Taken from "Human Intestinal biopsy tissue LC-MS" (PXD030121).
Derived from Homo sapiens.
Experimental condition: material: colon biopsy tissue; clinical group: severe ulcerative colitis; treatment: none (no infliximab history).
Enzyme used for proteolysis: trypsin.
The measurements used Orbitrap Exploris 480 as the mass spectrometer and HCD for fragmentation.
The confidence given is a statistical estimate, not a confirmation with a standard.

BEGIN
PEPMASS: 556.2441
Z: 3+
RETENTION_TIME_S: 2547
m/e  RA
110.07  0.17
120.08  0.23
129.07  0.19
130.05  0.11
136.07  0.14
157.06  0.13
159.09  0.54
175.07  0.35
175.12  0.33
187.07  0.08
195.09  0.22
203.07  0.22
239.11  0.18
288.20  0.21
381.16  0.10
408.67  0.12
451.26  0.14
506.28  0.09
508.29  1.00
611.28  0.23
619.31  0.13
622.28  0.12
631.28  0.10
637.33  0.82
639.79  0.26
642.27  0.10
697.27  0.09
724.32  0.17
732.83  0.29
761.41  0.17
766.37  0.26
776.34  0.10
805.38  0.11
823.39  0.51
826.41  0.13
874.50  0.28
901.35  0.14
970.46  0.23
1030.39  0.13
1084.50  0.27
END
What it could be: {"N[Deamidated]SWGHNFGEEGYIR": "near certain, 99%"}
Modified residues: deamidation on N1 | Chemical formula: C74H99N21O24 | Mass error: -4.0 ppm | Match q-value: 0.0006 | Protein: Cathepsin S (CTSS, P25774) | Residues: 298-311 | Organism: Homo sapiens | Observed mass: 1665.710 Da | Order taken from the database: none
Explained peaks:
* 110.07 = imm. H
* 120.08 = imm. F
* 136.07 = imm. Y
* 159.09 = imm. W
* 175.07 = a(2)
* 175.12 = y(1)
* 195.09 = int(GH)
* 203.07 = b(2)
* 288.20 = y(2)
* 381.16 = int(WGH)
* 451.26 = y(3)
* 508.29 = y(4)
* 611.28 = y(10)(2+)
* 619.31 = y(5)-18
* 631.28 = y(11)-17(2+)
* 637.33 = y(5)
* 639.79 = y(11)(2+)
* 697.27 = b(6)
* 724.32 = y(12)-17(2+)
* 732.83 = y(12)(2+)
* 766.37 = y(6)
* 776.34 = y(13)(2+)
* 805.38 = y(7)-18
* 823.39 = y(7)
* 901.35 = b(8)
* 970.46 = y(8)
* 1030.39 = b(9)
* 1084.50 = y(9)